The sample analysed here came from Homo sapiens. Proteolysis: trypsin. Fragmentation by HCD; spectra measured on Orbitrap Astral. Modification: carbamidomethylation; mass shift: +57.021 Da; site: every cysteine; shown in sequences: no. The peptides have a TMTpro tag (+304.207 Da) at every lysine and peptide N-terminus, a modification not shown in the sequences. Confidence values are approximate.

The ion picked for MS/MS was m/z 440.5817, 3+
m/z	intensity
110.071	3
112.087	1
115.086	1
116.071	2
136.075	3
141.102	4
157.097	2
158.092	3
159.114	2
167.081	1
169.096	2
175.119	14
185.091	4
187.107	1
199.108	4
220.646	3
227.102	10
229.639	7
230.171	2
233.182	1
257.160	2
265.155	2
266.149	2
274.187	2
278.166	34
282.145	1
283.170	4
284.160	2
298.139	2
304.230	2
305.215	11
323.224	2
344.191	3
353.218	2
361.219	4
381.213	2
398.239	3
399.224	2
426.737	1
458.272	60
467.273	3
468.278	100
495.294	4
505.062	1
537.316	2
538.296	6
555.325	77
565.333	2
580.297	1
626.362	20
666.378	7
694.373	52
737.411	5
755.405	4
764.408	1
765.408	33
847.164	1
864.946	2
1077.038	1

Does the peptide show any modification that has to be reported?
No, nothing to report.

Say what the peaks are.
175.119 → y1 +R
274.187 → y2 +V
361.219 → y3 +S
458.272 → y4 +P
229.639 → y4++
555.325 → y5 +P
278.166 → y5++
626.362 → y6 +A
755.405 → y7 +E
468.278 → b1 +Y
565.333 → b2 +P
694.373 → b3 +E
765.408 → b4 +A
158.092 → y1-NH3
257.160 → y2-NH3
344.191 → y3-NH3
537.316 → y5-H2O
538.296 → y5-NH3
666.378 → a3
737.411 → a4
141.102 → AP-CO internal
157.097 → PS-CO internal
159.114 → SV-CO internal
167.081 → PS-H2O internal
169.096 → AP internal
185.091 → PS internal
187.107 → SV internal
199.108 → PE-CO internal
227.102 → PE internal
266.149 → APP internal
282.145 → PPS internal
284.160 → PSV internal
298.139 → PEA internal
381.213 → PPSV internal
112.087 → imm R-NH3
136.075 → imm Y
305.215 → whole tag

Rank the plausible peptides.
YPEAPPSVR
Estimated probability: 0.99